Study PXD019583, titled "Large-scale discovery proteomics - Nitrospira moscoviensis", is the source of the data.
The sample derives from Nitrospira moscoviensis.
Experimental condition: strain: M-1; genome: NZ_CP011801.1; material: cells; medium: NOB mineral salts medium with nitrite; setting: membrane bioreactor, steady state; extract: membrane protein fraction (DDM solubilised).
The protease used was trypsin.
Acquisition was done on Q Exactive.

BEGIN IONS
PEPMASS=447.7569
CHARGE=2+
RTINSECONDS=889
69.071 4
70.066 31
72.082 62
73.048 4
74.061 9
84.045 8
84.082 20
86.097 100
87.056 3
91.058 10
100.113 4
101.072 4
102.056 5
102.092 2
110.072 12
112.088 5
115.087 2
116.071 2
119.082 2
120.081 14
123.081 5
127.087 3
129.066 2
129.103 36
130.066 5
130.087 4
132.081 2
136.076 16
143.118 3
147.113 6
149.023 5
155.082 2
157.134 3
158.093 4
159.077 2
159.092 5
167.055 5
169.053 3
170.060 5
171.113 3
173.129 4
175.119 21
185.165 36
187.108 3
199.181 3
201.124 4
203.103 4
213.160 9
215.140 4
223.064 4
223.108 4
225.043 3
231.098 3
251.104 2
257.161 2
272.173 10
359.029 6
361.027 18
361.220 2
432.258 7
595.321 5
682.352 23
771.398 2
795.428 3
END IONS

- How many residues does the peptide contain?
  8 residues.

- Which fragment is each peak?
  {"175.119": "y1 +R", "361.220": "y3 +SV", "432.258": "y4 +A", "595.321": "y5 +Y", "682.352": "y6 +S", "213.160": "b2 +VL", "158.093": "y1-NH3", "257.161": "y2-NH3", "185.165": "a2", "159.077": "internal AS", "173.129": "internal LS-CO", "187.108": "internal SV", "201.124": "internal LS", "223.108": "internal SY-CO", "251.104": "internal SY", "72.082": "imm(V)", "86.097": "imm(L/I)", "112.088": "imm(R-NH3)", "136.076": "imm(Y)"}

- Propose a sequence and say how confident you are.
  VLSYASVR
Chance of being right: 0.99

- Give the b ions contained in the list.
  b2.

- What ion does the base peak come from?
  At m/z 86.097: imm(L/I), corresponding to the immonium ion of leucine or isoleucine.

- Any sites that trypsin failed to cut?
  The peptide contains none.